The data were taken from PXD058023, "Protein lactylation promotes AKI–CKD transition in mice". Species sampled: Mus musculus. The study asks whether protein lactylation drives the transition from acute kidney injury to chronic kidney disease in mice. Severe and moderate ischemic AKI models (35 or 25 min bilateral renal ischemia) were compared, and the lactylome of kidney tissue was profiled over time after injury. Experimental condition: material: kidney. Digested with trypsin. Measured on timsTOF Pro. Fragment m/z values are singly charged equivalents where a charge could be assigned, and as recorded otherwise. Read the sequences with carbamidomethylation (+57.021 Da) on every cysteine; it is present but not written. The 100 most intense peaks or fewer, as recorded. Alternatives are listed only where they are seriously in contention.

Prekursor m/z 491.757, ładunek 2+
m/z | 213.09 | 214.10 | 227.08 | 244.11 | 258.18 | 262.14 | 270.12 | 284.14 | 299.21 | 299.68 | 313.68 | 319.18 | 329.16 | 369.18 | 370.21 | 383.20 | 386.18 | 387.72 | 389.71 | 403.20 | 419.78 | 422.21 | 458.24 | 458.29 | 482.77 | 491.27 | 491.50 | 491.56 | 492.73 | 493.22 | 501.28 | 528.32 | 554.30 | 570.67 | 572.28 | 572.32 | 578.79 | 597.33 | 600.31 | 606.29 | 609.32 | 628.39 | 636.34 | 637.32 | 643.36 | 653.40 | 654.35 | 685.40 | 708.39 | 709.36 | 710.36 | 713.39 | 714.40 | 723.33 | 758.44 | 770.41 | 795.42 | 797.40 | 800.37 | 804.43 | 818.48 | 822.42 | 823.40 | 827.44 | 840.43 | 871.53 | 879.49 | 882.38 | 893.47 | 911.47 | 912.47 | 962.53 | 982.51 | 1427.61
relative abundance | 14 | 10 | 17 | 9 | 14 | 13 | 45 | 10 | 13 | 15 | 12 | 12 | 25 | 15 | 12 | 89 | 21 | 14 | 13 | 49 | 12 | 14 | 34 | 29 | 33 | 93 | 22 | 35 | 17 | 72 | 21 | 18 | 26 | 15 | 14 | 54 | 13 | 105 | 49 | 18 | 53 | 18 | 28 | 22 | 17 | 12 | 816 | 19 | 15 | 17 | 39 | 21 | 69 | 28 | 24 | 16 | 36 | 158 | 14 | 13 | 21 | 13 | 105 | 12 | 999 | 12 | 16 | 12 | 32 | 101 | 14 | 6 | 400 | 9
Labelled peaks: 270.12 [y(3)] | 383.20 [y(4)] | 597.33 [y(5)] | 654.35 [y(6)] | 840.43 [y(7)] | 911.47 [y(8)] | 329.16 [b(3)] | 386.18 [b(4)] | 600.31 [b(5)] | 713.39 [b(6)] | 770.41 [b(7)] | 827.44 [b(8)] | 637.32 [y(6)-NH3] | 823.40 [y(7)-NH3] | 572.32 [a(5)] | 685.40 [a(6)] | 982.51 [p] | 244.11 [internal WG] | 458.24 [internal WGK[hydroxyisobutyryl]]
Proposed peptide: AAWGK[hydroxyisobutyryl]IGGH
Confidence in the match: probable
Mods: hydroxyisobutyrylation on K5 | Share of listed intensity explained: 68% | Bond coverage: 8 of 8 | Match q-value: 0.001